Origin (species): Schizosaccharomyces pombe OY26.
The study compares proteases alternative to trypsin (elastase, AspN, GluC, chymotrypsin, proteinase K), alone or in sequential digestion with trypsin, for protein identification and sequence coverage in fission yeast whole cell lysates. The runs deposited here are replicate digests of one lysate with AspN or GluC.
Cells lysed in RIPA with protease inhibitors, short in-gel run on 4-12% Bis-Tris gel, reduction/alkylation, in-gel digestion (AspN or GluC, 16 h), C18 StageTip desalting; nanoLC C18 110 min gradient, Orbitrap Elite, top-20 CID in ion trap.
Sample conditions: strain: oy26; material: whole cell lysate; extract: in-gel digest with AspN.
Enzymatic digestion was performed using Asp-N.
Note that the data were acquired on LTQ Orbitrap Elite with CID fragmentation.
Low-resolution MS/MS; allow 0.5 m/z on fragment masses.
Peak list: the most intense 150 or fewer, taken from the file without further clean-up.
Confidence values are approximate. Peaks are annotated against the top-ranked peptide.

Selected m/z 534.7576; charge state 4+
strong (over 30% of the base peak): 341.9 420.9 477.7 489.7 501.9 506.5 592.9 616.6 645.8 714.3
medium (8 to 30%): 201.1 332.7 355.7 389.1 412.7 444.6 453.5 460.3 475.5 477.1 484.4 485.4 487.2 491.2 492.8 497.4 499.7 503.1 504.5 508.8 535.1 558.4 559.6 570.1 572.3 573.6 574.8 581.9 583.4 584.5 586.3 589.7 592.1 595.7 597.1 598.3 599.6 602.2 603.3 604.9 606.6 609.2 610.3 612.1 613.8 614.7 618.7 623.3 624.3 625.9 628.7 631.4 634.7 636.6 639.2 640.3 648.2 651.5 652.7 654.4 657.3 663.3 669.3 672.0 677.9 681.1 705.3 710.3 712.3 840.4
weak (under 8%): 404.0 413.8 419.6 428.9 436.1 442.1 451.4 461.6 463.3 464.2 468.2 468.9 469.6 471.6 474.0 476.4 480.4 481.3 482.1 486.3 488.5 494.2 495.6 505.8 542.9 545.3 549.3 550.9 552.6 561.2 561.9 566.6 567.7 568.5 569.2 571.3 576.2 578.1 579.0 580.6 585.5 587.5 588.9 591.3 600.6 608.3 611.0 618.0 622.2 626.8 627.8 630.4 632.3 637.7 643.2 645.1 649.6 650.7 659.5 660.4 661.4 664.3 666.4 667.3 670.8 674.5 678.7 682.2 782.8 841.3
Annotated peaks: 663.3 y(6)+ | 714.3 y(12)++ | 645.8 y(16)+++ | 460.3 b(4)+ | 710.3 b(6)+ +IH | 616.6 b(10)++ | 681.1 b(11)++ +E | 664.3 y(6)+ isotope
Best candidate: DSTRIHNEDYELARKMAS
Confidence in the match: 99%
Precursor error: -2.5 ppm | Intensity explained: 10% | Cleavages seen: 6 of 17 | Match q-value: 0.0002 | Observed mass: 2135.001 Da | Stretches of unproven order: D1-S2, T3-R4, I5-H6, N7-Y10, A13-S18